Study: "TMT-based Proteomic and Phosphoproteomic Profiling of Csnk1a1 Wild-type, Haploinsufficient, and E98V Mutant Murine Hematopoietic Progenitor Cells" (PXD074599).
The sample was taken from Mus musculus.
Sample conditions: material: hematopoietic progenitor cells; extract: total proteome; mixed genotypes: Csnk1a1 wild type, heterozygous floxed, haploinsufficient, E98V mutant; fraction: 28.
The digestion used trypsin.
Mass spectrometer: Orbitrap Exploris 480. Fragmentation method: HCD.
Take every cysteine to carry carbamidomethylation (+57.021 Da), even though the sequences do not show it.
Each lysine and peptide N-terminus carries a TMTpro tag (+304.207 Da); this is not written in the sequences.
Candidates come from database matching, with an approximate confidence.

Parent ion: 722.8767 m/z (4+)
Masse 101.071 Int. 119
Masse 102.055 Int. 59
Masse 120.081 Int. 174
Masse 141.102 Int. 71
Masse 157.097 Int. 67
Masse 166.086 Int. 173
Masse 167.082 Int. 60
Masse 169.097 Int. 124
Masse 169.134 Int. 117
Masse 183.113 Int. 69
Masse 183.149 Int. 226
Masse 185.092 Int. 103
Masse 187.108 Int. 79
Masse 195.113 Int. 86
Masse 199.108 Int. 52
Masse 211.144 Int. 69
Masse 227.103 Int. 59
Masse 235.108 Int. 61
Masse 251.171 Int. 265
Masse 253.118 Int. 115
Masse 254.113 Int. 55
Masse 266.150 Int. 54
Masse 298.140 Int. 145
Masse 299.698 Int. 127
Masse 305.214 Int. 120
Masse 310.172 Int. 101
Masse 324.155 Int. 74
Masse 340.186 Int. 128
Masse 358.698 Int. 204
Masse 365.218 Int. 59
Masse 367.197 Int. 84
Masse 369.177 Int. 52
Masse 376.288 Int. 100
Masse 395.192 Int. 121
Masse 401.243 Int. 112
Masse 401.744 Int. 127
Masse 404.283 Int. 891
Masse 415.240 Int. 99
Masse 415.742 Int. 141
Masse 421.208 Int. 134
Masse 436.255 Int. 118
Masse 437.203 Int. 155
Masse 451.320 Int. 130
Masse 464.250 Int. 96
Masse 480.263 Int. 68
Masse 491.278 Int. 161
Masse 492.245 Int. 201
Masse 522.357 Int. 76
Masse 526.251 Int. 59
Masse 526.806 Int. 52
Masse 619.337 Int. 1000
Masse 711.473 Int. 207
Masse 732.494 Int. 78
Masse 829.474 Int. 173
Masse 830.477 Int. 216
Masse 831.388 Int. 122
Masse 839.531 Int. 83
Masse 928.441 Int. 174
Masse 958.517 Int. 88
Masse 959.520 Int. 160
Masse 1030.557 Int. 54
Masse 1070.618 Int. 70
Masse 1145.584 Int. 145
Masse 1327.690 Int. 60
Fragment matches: 166.086 = y1, 253.118 = y2, 437.203 = y4, 831.388 = y8, 928.441 = y9, 404.283 = b1, 711.473 = b4, 839.531 = b5, 1070.618 = b8, 235.108 = y2-H2O, 376.288 = a1, 266.150 = int. PAP, 298.140 = int. PEA, 324.155 = int. PPE, 365.218 = int. PAPV, 367.197 = int. PTPA, 395.192 = int. PPEA, 421.208 = int. PPPE, 436.255 = int. PPLQ, 464.250 = int. PTPAP, 492.245 = int. PPPEA, 101.071 = imm Q, 102.055 = imm E, 120.081 = imm F, 305.214 = intact tag
Call: VPPLQSSGPACPTPAPVPPPEAPSSF - highly likely
Mods: only the fixed ones
Molecular formula: C125[13C]7H203N29[15N]2O39S
Monoisotopic mass: 2887.4751 Da
Error: +0.9 ppm
Share of listed intensity explained: 42%
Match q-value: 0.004
Measured neutral mass: 2887.478 Da